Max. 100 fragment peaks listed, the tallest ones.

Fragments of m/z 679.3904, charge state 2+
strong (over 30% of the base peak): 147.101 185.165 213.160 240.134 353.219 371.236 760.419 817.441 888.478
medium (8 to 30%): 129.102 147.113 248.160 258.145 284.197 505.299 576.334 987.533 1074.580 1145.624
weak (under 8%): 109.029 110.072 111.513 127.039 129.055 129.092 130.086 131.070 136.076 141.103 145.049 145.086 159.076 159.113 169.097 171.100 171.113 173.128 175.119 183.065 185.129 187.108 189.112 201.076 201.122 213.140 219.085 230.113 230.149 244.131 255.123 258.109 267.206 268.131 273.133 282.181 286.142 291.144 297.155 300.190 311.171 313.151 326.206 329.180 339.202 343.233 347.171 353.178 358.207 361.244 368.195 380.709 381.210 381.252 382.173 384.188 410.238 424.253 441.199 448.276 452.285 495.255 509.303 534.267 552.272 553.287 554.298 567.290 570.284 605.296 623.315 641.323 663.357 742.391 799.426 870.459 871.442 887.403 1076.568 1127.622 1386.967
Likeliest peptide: LVASVAGPSAGSITK - 99%
Mods: none
Chemical formula: C59H104N16O20
Precursor mass error: +3.7 ppm
Bonds covered: 11 of 14
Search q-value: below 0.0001
Protein: Uncharacterized protein (CHLRE_17g723200v5, A0A2K3CQF5)
Location: 85-99
Protein's organism: Chlamydomonas reinhardtii
Precursor neutral mass: 1356.766 Da
Assigned peaks:
185.165 a2
213.160 b2
888.478 y10
817.441 y9
353.219 b4-H2O
760.419 y8
240.134 VAS-H2O internal
1145.624 y13
284.197 b3
258.145 VAS internal
1074.580 y12
505.299 y5
248.160 y2
129.102 y1-H2O
147.113 y1
576.334 y6
452.285 b5-H2O
159.076 AS internal
448.276 y4
329.180 ASVA internal
201.122 SI internal
171.113 VA internal
313.151 AGPS internal
187.108 SV internal
361.244 y3
159.113 SV-CO internal
799.426 y9-H2O
380.709 y8(2+)
230.149 y2-H2O
870.459 y10-H2O
130.086 y1-NH3
871.442 y10-NH3
169.097 SV-H2O internal
343.233 y3-H2O
173.128 SI-CO internal

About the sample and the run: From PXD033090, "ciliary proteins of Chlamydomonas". The material is from Chlamydomonas reinhardtii. Sample details: strain: 21gr (CC-1690, mt+); genotype: wild type; material: cilia. Proteins were cut into peptides with trypsin. How were the spectra acquired? On Q Exactive HF, using HCD.